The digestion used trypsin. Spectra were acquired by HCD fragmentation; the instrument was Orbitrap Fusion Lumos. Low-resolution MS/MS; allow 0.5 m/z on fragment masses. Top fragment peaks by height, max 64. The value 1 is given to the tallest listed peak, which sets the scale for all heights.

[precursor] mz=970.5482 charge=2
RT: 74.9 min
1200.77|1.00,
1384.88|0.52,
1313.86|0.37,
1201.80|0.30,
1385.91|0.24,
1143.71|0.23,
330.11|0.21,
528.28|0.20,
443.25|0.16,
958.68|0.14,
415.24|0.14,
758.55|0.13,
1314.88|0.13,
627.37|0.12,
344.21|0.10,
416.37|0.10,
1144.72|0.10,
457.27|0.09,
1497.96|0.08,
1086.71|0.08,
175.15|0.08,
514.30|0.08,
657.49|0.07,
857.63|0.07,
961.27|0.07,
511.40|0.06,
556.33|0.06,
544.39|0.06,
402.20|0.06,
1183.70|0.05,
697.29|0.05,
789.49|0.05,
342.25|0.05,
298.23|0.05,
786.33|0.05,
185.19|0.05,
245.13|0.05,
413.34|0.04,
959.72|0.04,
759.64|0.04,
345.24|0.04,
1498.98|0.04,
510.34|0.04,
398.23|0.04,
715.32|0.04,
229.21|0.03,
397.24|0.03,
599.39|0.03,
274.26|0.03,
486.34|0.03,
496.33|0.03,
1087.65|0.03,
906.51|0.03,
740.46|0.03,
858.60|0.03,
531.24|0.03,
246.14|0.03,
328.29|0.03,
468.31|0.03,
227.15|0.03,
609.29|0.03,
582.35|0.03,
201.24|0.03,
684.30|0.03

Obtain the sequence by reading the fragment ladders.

With m/z 970.5482 and charge 2+, the precursor has a neutral mass of 1939.082 Da.

y series read C-terminus first; origin at water plus a proton (19.018):
y1 175.15: +156.13 = R
y2 274.26: +99.11 = V
y4 416.37: +142.11 = maybe A + A
y5 544.39: +128.02 = K/Q
y6 657.49: +113.10 = L/I
y7 758.55: +101.06 = T
y8 857.63: +99.08 = V
y9 958.68: +101.05 = T
y10 1086.71: +128.03 = K/Q
y11 1143.71: +57.00 = G
y12 1200.77: +57.06 = G
y13 1313.86: +113.09 = L/I
y14 1384.88: +71.02 = A
y15 1497.96: +113.08 = L/I
End of the y ladder to MH+: 442.13 = an open gap

The b series goes from the N-terminus, and its starting value is a proton (1.007):
b 330.11: +329.10 = an open gap
b 443.25: +113.14 = L/I
b 556.33: +113.08 = L/I
b 627.37: +71.04 = A
b 740.46: +113.09 = L/I

Result: [gap 329.10]LLALGG(K/Q)TVTL(K/Q)[gap 142.11]VR, incomplete where a mass is shown. Each L may be isoleucine.

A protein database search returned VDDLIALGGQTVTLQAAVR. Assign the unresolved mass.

329.10 = VDD (calculated 329.122)
142.11 = AA (calculated 142.074)
Peptide mass: 1939.074 Da (calculated).

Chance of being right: 99%
Annotation: 175.15: y1 +R, 274.26: y2 +V, 416.37: y4 +AA, 544.39: y5 +Q, 657.49: y6 +L, 758.55: y7 +T, 857.63: y8 +V, 958.68: y9 +T, 1086.71: y10 +Q, 1143.71: y11 +G, 1200.77: y12 +G, 1313.86: y13 +L, 1384.88: y14 +A, 1497.96: y15 +I, 330.11: b3 +VDD, 443.25: b4 +L, 556.33: b5 +I, 627.37: b6 +A, 740.46: b7 +L, 328.29: y3-NH3, 1183.70: y12-NH3, 415.24: a4, 528.28: a5, 599.39: a6, 759.64: y7 iso1, 858.60: y8 iso1, 959.72: y9 iso1, 1087.65: y10 iso1, 1144.72: y11 iso1, 1201.80: y12 iso1, 1314.88: y13 iso1, 1385.91: y14 iso1, 1498.98: y15 iso1